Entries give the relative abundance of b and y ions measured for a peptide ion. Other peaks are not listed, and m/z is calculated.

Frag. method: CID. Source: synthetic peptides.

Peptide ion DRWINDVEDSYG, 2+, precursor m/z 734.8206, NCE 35
239.103 (5.13) [y2]
272.135 (1.28) [b2]
326.135 (2.56) [y3]
441.162 (3.85) [y4]
458.215 (2.56) [b3]
570.204 (12.82) [y5]
571.299 (11.54) [b4]
572.257 (6.41) [b9^2+]
615.773 (10.25) [b10^2+]
669.273 (7.69) [y6]
677.307 (5.13) [y11^2+]
685.342 (7.69) [b5]
697.305 (100.00) [b11^2+]
784.300 (3.85) [y7]
800.369 (3.85) [b6]
898.342 (6.41) [y8]
899.437 (21.79) [b7]
1028.480 (14.10) [b8]
1143.506 (7.69) [b9]
1197.506 (5.13) [y10]
1230.539 (20.51) [b10]

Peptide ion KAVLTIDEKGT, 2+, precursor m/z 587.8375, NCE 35
200.139 (11.11) [b2]
257.173 (2.22) [b5^2+]
275.129 (1.11) [y5^2+]
299.208 (20.00) [b3]
313.715 (2.22) [b6^2+]
382.195 (3.33) [y7^2+]
412.292 (74.46) [b4]
434.225 (46.66) [y4]
435.750 (6.67) [b8^2+]
488.271 (5.55) [y9^2+]
499.798 (16.66) [b9^2+]
513.340 (70.02) [b5]
523.790 (26.66) [y10^2+]
528.308 (12.22) [b10^2+]
549.251 (45.56) [y5]
626.424 (33.33) [b6]
662.336 (50.00) [y6]
741.451 (39.99) [b7]
763.383 (100.00) [y7]
870.493 (10.00) [b8]
876.467 (72.22) [y8]
975.536 (56.69) [y9]
1046.573 (62.21) [y10]

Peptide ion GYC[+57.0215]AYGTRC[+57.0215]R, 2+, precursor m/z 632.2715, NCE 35
221.092 (11.11) [b2]
325.164 (11.11) [y5^2+]
335.150 (18.52) [y2]
381.123 (38.89) [b3]
406.695 (18.52) [y6^2+]
442.214 (18.52) [y7^2+]
452.160 (24.07) [b4]
491.251 (7.41) [y3]
522.229 (51.86) [y8^2+]
545.216 (5.55) [b9^2+]
592.298 (22.22) [y4]
603.761 (22.22) [y9^2+]
615.223 (100.00) [b5]
649.320 (16.66) [y5]
672.245 (3.70) [b6]
812.383 (14.82) [y6]
883.420 (7.41) [y7]
929.393 (27.78) [b8]
1043.451 (3.70) [y8]
1089.424 (25.93) [b9]